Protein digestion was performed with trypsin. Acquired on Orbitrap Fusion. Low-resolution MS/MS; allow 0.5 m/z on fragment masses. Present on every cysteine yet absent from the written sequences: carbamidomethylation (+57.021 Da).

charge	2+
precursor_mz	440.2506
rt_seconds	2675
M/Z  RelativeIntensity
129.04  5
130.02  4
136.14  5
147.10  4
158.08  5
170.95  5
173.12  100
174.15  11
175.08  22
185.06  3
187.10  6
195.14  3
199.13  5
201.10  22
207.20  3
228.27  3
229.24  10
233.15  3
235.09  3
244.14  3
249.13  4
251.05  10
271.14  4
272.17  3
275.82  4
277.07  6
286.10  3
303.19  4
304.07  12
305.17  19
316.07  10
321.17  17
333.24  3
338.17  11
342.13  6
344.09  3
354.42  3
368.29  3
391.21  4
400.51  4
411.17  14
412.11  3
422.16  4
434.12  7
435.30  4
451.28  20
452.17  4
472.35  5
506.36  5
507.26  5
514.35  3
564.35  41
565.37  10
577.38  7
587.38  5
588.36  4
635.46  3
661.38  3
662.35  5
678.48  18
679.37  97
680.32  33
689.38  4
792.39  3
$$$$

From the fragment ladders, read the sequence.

For the precursor at m/z 440.2506 in charge state 2+, the neutral mass is 878.487 Da.

y series, read from the C-terminus, beginning at water plus a proton (19.018):
y1 175.08: +156.06 = R
y2 338.17: +163.09 = Y
y3 451.28: +113.11 = L/I
y4 564.35: +113.07 = L/I
y5 679.37: +115.02 = D
y6 792.39: +113.02 = L/I
Intact peptide (MH+) less the final y ion: 87.10 = S

Reading the b ions from the N-terminus, with a proton (1.007) as the start:
b2 201.10: +200.09 = a gap (could be A + E, or L/I + S, or T + V, in either order)
b3 316.07: +114.97 = D

SLDLLYR is the matched peptide, and its calculated mass is 878.486 Da. The steps do not tell L from I, so the letters chosen there are not shown by the ladders.

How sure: very high
Fragment annotation: 136.14 imm. Y | 158.08 y1-NH3 | 173.12 a2 | 175.08 y1 | 201.10 b2 | 316.07 b3 | 321.17 y2-NH3 | 338.17 y2 | 411.17 b4-H2O | 412.11 b4-H2O iso1 | 451.28 y3 | 452.17 y3 iso1 | 514.35 a5 | 564.35 y4 | 565.37 y4 iso1 | 661.38 y5-H2O | 662.35 y5-NH3 | 679.37 y5 | 680.32 y5 iso1 | 792.39 y6